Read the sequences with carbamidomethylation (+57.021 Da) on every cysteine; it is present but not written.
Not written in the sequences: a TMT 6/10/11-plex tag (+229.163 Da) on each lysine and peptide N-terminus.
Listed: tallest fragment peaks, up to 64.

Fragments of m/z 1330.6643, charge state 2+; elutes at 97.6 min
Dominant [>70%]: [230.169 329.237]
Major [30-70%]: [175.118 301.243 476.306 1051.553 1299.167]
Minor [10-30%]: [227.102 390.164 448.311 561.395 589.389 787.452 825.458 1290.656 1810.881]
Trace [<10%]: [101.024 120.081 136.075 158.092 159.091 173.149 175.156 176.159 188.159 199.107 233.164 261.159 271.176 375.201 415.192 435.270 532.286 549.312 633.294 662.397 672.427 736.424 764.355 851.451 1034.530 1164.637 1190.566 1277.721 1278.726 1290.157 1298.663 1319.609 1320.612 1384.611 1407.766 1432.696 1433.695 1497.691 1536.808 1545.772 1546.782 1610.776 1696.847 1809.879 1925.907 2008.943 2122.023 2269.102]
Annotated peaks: 175.118 (y1 +R) | 435.270 (y3 +FI) | 549.312 (y4 +N) | 662.397 (y5 +L) | 825.458 (y6 +Y) | 1051.553 (y8 +PE) | 1164.637 (y9 +I) | 1277.721 (y10 +L) | 1809.879 (y14) | 329.237 (b1 +V) | 476.306 (b2 +F) | 589.389 (b3 +I) | 736.424 (b4 +M[Oxidation]) | 851.451 (b5 +D) | 158.092 (y1-NH3) | 271.176 (y2-NH3) | 532.286 (y4-NH3) | 1034.530 (y8-NH3) | 672.427 (b4-CH4SO) | 787.452 (b5-CH4SO) | 1190.566 (b8-CH4SO) | 1319.609 (b9-CH4SO) | 1432.696 (b10-CH4SO) | 1545.772 (b11-CH4SO) | 301.243 (a1) | 448.311 (a2) | 561.395 (a3) | 1298.663 (parent-CH4SO²⁺) | 199.107 (internal PE-CO) | 227.102 (internal PE) | 233.164 (internal FI-CO) | 261.159 (internal FI) | 375.201 (internal LNF) | 390.164 (internal PEY) | 764.355 (internal PEYLNF) | 120.081 (imm. F) | 136.075 (imm. Y) | 230.169 (cleaved tag) | 1278.726 (y10+i) | 1320.612 (b9-CH4SO+i) | 1433.695 (b10-CH4SO+i) | 1546.782 (b11-CH4SO+i)
Suggested sequence: VFIM[Oxidation]DNCEELIPEYLNFIR
Estimated confidence: 0.99
Calculated mass: 2659.3229 Da
Precursor mass error: -3.3 ppm
Matched intensity: 80%
Bonds covered: 13 of 18
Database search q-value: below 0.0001
From protein: Heat shock protein HSP 90-alpha (Hsp90aa1, P07901)
Location: 369-387

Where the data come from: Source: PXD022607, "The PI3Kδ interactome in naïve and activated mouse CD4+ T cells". The specimen is from Mus musculus. Recorded for this sample: material: CD4+ T cell blasts; extract: streptavidin affinity purification; mixed: p110δ-AviTag vs control pull-down, unstimulated vs TCR-stimulated. The proteins had been digested by trypsin. Note that the data were acquired on Q Exactive Plus with HCD fragmentation.